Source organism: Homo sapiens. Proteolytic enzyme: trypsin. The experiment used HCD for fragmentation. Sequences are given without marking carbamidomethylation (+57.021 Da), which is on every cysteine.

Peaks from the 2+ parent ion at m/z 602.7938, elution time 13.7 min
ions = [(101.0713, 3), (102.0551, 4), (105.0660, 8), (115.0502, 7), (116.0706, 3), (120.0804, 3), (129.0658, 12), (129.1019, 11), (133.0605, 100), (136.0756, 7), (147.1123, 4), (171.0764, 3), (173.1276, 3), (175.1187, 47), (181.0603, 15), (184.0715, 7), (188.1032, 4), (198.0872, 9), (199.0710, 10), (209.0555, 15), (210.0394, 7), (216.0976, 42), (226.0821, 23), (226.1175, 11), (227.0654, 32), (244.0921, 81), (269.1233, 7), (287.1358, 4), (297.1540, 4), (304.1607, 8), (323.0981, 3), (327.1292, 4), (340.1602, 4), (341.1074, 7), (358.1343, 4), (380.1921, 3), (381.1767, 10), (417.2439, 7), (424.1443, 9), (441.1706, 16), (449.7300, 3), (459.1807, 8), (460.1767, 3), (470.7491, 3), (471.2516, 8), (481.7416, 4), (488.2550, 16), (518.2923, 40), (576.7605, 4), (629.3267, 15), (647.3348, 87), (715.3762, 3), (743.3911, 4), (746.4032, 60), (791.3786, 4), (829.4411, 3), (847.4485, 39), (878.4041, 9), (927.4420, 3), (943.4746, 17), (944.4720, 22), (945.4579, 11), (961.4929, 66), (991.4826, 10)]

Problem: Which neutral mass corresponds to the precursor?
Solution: 1203.573 Da, the result of (m/z minus 1.00728) times 2.

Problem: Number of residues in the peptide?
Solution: Residues: 10.

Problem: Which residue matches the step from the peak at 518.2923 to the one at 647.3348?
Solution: Peak-to-peak difference 129.0425; matches glutamate (E), residue mass 129.0426.

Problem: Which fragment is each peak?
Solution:
mz,ion
175.1187,y1
304.1607,y2
417.2439,y3
518.2923,y4
647.3348,y5
746.4032,y6
847.4485,y7
961.4929,y8
244.0921,b2
358.1343,b3
459.1807,b4
287.1358,y2-NH3
629.3267,y5-H2O
829.4411,y7-H2O
943.4746,y8-H2O
944.4720,y8-NH3
226.0821,b2-H2O
227.0654,b2-NH3
341.1074,b3-NH3
441.1706,b4-H2O
216.0976,a2
101.0713,Imm-Q
102.0551,Imm-E

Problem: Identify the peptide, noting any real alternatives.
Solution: DQNTVETLQ[Deamidated]R
Est. probability: 99%

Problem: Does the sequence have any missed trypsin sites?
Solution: Missed cleavages: none.

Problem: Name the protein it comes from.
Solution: Spectrin beta chain, non-erythrocytic 1 (SPTBN1, Q01082), residues 1835 to 1844.

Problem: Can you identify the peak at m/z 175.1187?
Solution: Peak m/z 175.1187 -> y1: the last residue (R), charge 1+.